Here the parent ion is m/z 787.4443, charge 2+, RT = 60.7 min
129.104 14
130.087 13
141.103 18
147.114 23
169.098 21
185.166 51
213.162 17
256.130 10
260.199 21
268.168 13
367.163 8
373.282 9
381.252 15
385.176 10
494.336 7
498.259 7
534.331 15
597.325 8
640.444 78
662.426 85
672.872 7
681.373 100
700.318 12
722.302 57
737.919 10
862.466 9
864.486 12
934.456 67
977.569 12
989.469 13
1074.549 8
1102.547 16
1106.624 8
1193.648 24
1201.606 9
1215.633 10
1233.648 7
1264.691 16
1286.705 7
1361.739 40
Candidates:
* VLPASELSDPGLLLK, carrying a sodium ion in place of a proton (+21.982 Da) at an undetermined site: high, 90%
Precursor neutral mass: 1572.874 Da
Fragment matches: [(129.104, "y1-H2O"), (130.087, "y1-NH3"), (141.103, "int PA-CO"), (147.114, "y1"), (169.098, "int PA"), (185.166, "a2"), (213.162, "b2"), (256.130, "int PAS"), (260.199, "y2"), (268.168, "int PGL"), (373.282, "y3"), (381.252, "b4"), (385.176, "int PASE"), (494.336, "int PGLLL"), (498.259, "int PASEL"), (597.325, "b6"), (640.444, "y6"), (681.373, "y13^2"), (737.919, "y14^2"), (864.486, "y8"), (934.456, "b9"), (977.569, "y9"), (1106.624, "y10"), (1193.648, "y11"), (1201.606, "b12"), (1264.691, "y12"), (1361.739, "y13")]

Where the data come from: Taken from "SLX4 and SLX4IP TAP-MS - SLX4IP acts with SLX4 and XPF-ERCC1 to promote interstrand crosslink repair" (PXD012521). The sample was sourced from Homo sapiens. The sample: strain: HEK293T; material: cells; genotype: stable expression of C-terminal SFB-tagged SLX4IP; treatment: untreated; extract: tandem affinity purification (streptavidin and S-protein beads). Digestion was done with trypsin. Instrument used: Q Exactive. Fragmentation used: HCD.